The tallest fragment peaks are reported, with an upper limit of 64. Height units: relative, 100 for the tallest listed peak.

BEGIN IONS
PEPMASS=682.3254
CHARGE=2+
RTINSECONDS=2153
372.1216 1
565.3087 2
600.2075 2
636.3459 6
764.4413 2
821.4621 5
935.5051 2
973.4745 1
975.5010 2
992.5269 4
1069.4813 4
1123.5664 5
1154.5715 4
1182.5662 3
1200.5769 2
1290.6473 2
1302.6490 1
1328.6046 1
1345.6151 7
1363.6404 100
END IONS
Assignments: 565.3087 -> y4, 636.3459 -> y5 +A, 764.4413 -> y6 +K, 821.4621 -> y7 +G, 935.5051 -> y8 +N, 992.5269 -> y9 +G, 1123.5664 -> y10 +M, 372.1216 -> b3 +[Gln->pyro-Glu]-QEM, 600.2075 -> b6 +GNG, 1069.4813 -> b10, 1182.5662 -> b11 +L, 975.5010 -> y9-NH3, 1154.5715 -> a11, 1363.6404 -> prec
Putative IDs:
#1 [Gln->pyro-Glu]-QEMGNGKANRLY (confidence 0.99)
Formula: C57H90N18O19S; Monoisotopic mass: 1362.6350 Da; Mass error: +0.9 ppm; Protein match: Stromal membrane-associated protein 2 (SMAP2, Q8WU79); Protein's organism: Homo sapiens; Observed mass: 1362.636 Da

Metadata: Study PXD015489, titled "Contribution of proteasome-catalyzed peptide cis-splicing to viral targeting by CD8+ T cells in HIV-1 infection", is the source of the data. Sampled organism(s): Homo sapiens. Conditions of this sample: strain: C8166; material: T cell line cells; treatment: uninfected; extract: HLA class I-bound peptides (W6/32 immunoprecipitation). Digestion enzyme: none used. Data were collected on Orbitrap Fusion Lumos.